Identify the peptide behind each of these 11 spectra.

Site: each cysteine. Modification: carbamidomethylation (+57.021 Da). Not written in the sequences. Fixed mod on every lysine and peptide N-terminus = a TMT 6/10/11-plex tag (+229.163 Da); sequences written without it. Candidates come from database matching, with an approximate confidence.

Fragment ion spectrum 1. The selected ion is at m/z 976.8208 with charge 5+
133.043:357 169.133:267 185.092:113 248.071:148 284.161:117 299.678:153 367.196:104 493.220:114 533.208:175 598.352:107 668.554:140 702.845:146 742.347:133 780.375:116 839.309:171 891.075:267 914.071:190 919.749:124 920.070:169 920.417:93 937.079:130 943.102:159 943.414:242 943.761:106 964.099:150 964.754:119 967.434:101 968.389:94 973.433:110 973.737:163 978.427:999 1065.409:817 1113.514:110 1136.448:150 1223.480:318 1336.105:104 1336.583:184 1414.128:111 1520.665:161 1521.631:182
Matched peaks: 493.220 (y_4), 839.309 (y_7 +GCE), 1065.409 (y_9 +PE), 533.208 (y_9(2+)), 1136.448 (y_10 +A), 1223.480 (y_11 +S), 1336.583 (y_12 +L), 1520.665 (y_14 +PS), 598.352 (b_3 +RPD), 299.678 (b_3(2+)), 742.347 (b_16(3+)), 919.749 (b_21(3+)), 284.161 (PVS internal), 133.043 (immonium C(cam))
Shortlist: {"RPDFCPLQCPAHSHYELCGDSCPVSCPSLSAPEGCESACR": "90%"}
Matched intensity: 40% | Protein: IgGFc-binding protein (FCGBP, Q9Y6R7)

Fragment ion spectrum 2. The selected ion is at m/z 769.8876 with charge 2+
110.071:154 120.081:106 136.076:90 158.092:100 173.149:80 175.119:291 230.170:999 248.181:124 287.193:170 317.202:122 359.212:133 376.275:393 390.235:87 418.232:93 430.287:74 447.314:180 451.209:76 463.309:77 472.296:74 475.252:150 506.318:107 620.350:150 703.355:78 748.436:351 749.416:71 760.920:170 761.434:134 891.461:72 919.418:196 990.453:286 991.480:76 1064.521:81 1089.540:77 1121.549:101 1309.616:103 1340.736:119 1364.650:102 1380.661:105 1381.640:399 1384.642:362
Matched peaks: 175.119 (y_1 +R), 620.350 (y_5), 1064.521 (y_9), 1121.549 (y_10 +G), 287.193 (b_1 +G), 418.232 (b_2 +M), 475.252 (b_3 +G), 703.355 (b_5 +PM), 919.418 (b_7 +SE), 990.453 (b_8 +A), 1089.540 (b_9 +V), 1364.650 (b_11 +QF), 158.092 (y_1-17), 390.235 (a_2), 120.081 (immonium F), 230.170 (intact tag)
Shortlist: {"GMGPMSEAVQFR": "99%"}
Matched intensity: 46% | Protein: Neogenin (NEO1, Q92859)

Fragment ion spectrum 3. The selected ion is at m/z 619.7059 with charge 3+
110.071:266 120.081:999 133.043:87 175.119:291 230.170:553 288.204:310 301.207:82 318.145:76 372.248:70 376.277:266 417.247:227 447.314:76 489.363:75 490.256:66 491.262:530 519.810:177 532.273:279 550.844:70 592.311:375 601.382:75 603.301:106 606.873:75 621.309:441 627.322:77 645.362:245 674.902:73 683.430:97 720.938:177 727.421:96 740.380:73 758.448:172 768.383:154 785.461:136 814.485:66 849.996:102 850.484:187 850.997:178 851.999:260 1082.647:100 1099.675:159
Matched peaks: 175.119 (y_1 +R), 288.204 (y_2 +L), 417.247 (y_3 +E), 1099.675 (y_7), 301.207 (b_1 +A), 372.248 (b_2 +A), 532.273 (b_3 +C), 645.362 (b_4 +L), 758.448 (b_5 +L), 606.873 (b_7(2+) +PK), 720.938 (b_9(2+) +LD), 785.461 (b_10(2+) +E), 1082.647 (y_7-17), 683.430 (PKLD internal), 133.043 (immonium C(cam)), 230.170 (intact tag)
Shortlist: {"AACLLPKLDELR": "99%"}
Matched intensity: 39% | Protein: Albumin (ALB, P02768)

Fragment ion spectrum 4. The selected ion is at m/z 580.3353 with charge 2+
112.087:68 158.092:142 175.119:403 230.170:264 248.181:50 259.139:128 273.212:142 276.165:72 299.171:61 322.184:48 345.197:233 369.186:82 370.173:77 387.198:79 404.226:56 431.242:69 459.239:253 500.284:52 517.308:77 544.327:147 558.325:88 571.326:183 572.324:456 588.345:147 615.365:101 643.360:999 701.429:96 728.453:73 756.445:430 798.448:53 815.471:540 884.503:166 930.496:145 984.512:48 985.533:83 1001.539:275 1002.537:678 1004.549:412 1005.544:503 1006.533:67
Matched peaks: 175.119 (y_1 +R), 276.165 (y_2 +T), 404.226 (y_3 +Q), 517.308 (y_4 +I), 588.345 (y_5 +A), 701.429 (y_6 +L), 815.471 (y_7 +N), 345.197 (b_1 +D), 459.239 (b_2 +N), 572.324 (b_3 +L), 643.360 (b_4 +A), 756.445 (b_5 +I), 884.503 (b_6 +Q), 158.092 (y_1-17), 259.139 (y_2-17), 387.198 (y_3-17), 500.284 (y_4-17), 798.448 (y_7-17), 431.242 (a_2), 544.327 (a_3), 615.365 (a_4), 728.453 (a_5), 571.326 (precursor-18(2+)), 299.171 (NLA internal), 112.087 (immonium R-17), 230.170 (intact tag)
Shortlist: {"DNLAIQTR": "99%"}
Matched intensity: 66% | Protein: Insulin-like growth factor-binding protein 7 (IGFBP7, Q16270)

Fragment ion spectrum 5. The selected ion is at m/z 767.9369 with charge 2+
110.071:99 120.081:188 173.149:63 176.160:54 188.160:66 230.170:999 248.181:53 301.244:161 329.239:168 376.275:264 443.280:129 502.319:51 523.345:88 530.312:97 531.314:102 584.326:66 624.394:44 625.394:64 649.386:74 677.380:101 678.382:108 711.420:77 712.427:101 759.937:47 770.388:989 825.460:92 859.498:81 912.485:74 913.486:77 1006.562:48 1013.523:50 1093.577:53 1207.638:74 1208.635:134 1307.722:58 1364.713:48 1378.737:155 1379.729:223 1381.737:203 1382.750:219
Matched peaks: 376.275 (y_1 +K), 523.345 (y_2 +F), 624.394 (y_3 +T), 711.420 (y_4 +S), 329.239 (b_1 +V), 443.280 (b_2 +N), 530.312 (b_3 +S), 677.380 (b_4 +F), 301.244 (a_1), 502.319 (a_3), 649.386 (a_4), 120.081 (immonium F), 230.170 (intact tag)
Shortlist: {"VNSFFSTFK": "99%"}
Matched intensity: 42% | Protein: Apolipoprotein A-IV (APOA4, P06727)

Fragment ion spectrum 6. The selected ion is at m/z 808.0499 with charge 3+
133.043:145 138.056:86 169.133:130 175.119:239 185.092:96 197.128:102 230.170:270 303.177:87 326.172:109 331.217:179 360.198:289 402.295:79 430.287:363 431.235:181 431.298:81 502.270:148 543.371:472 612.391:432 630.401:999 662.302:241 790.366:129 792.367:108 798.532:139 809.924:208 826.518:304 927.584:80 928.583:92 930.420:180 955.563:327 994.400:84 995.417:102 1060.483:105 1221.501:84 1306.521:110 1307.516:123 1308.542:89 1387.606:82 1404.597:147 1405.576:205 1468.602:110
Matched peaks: 175.119 (y_1 +R), 303.177 (y_2 +Q), 360.198 (y_3 +G), 431.235 (y_4 +A), 502.270 (y_5 +A), 662.302 (y_6 +C), 790.366 (y_7 +Q), 331.217 (b_1 +T), 430.287 (b_2 +V), 543.371 (b_3 +L), 630.401 (b_4 +S), 826.518 (b_6 +PV), 955.563 (b_7 +E), 930.420 (y_9-64), 1306.521 (y_12-64), 612.391 (b_4-18), 402.295 (a_2), 798.532 (a_6), 169.133 (PV-28 internal), 185.092 (SP internal), 197.128 (PV internal), 326.172 (PVE internal), 133.043 (immonium C(cam)), 230.170 (intact tag), 1307.516 (y_12-64 iso1)
Shortlist: {"TVLSPVEPSCEGM[+15.9949]QCAAGQR": "99%"}
Matched intensity: 78% | Protein: IgGFc-binding protein (FCGBP, Q9Y6R7)

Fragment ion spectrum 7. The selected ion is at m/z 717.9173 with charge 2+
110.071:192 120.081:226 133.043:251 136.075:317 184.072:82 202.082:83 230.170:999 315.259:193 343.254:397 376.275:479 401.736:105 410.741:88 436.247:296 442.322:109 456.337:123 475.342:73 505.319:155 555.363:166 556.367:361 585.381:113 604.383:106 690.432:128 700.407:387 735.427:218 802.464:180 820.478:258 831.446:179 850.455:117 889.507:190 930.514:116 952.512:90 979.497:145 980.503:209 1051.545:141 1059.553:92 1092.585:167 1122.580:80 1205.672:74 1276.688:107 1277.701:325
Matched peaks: 376.275 (y_1 +K), 505.319 (y_2 +E), 604.383 (y_3 +V), 735.427 (y_4 +M), 850.455 (y_5 +D), 979.497 (y_6 +E), 1092.585 (y_7 +L), 343.254 (b_1 +L), 456.337 (b_2 +L), 585.381 (b_3 +E), 700.407 (b_4 +D), 831.446 (b_5 +M), 930.514 (b_6 +V), 1059.553 (b_7 +E), 315.259 (a_1), 230.170 (intact tag)
Shortlist: {"LLEDMVEK": "99%"}
Matched intensity: 49% | Protein: Mammaglobin-B (SCGB2A1, O75556)

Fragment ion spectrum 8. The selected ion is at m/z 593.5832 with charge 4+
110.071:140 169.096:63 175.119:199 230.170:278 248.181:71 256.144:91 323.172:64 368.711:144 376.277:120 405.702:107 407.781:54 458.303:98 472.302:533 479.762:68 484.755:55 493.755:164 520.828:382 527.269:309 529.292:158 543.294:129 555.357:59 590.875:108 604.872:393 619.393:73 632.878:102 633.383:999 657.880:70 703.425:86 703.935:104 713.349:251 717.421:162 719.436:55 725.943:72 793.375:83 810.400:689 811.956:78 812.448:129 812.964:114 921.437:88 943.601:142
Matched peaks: 175.119 (y_1 +R), 527.269 (y_5), 713.349 (y_6 +W), 810.400 (y_7 +P), 405.702 (y_7(2+)), 407.781 (b_3(2+) +NLK), 943.601 (b_4 +E), 472.302 (b_4(2+)), 520.828 (b_5(2+) +P), 604.872 (b_7(2+) +PA), 633.383 (b_8(2+) +G), 793.375 (y_7-17), 921.437 (y_8-17), 169.096 (PA internal), 323.172 (PPAG internal), 110.071 (immonium H), 230.170 (intact tag)
Shortlist: {"NLKEPPAGPAQPWGGTHR": "99%"}
Matched intensity: 67% | Protein: Follistatin-related protein 4 (FSTL4, Q6MZW2)

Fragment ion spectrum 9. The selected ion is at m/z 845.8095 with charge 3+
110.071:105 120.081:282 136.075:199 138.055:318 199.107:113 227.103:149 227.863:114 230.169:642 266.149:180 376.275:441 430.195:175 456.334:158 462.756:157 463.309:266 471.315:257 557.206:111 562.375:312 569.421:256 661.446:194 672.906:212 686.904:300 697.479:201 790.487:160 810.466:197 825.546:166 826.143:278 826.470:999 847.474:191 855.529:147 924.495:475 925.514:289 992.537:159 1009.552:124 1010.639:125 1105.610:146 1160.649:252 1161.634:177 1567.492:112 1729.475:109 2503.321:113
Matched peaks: 376.275 (y_1 +K), 463.309 (y_2 +S), 562.375 (y_3 +V), 661.446 (y_4 +V), 790.487 (y_5 +E), 471.315 (b_2 +QL), 810.466 (b_6), 136.075 (immonium Y), 230.169 (intact tag)
Shortlist: {"QLPGGQNPVSYVYLEVVSK": "90%"}
Matched intensity: 28% | Protein: Complement C5 (C5, P01031)

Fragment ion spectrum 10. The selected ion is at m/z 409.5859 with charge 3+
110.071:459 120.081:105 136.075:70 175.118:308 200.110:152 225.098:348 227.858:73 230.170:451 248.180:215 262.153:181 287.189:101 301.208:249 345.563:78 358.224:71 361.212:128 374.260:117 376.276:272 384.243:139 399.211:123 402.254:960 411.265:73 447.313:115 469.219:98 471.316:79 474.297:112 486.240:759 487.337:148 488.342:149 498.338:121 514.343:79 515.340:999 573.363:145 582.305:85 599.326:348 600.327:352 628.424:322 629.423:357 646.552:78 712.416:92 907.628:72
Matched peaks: 175.118 (y_1 +R), 262.153 (y_2 +S), 399.211 (y_3 +H), 200.110 (y_3(2+)), 486.240 (y_4 +S), 599.326 (y_5 +I), 712.416 (y_6 +L), 301.208 (b_1 +A), 402.254 (b_2 +T), 515.340 (b_3 +I), 628.424 (b_4 +L), 469.219 (y_4-17), 582.305 (y_5-17), 384.243 (b_2-18), 474.297 (b_7-18(2+)), 374.260 (a_2), 487.337 (a_3), 225.098 (SH internal), 110.071 (immonium H), 230.170 (intact tag)
Shortlist: {"ATILISHSR": "99%"}
Matched intensity: 70% | Protein: Pappalysin-2 (PAPPA2, Q9BXP8)

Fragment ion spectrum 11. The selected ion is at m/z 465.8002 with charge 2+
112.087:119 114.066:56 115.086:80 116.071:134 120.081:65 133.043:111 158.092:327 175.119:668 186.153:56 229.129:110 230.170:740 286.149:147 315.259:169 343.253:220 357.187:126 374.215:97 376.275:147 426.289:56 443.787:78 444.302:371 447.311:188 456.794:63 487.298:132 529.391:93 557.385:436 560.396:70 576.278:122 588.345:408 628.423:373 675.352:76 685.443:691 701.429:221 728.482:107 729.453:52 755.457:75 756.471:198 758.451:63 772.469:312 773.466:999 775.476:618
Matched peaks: 175.119 (y_1 +R), 374.215 (y_4 +AGA), 487.298 (y_5 +L), 588.345 (y_6 +T), 343.253 (b_1 +L), 444.302 (b_2 +T), 557.385 (b_3 +L), 628.423 (b_4 +A), 685.443 (b_5 +G), 158.092 (y_1-17), 229.129 (y_2-17), 286.149 (y_3-17), 357.187 (y_4-17), 426.289 (b_2-18), 315.259 (a_1), 529.391 (a_3), 456.794 (precursor-18(2+)), 112.087 (immonium R-17), 230.170 (intact tag)
Shortlist: {"LTLAGAR": "99%"}
Matched intensity: 58% | Protein: Neurocan core protein (NCAN, O14594)

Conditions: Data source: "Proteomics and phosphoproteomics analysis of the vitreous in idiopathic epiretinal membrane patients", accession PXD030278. Species sampled: Homo sapiens. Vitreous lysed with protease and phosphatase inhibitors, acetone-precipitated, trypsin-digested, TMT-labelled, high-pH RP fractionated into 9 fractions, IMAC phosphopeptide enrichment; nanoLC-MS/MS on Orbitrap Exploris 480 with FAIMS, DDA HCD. Recorded for this sample: material: vitreous humor. Digestion protease: trypsin. Acquisition details: instrument Orbitrap Exploris 480, fragmentation HCD.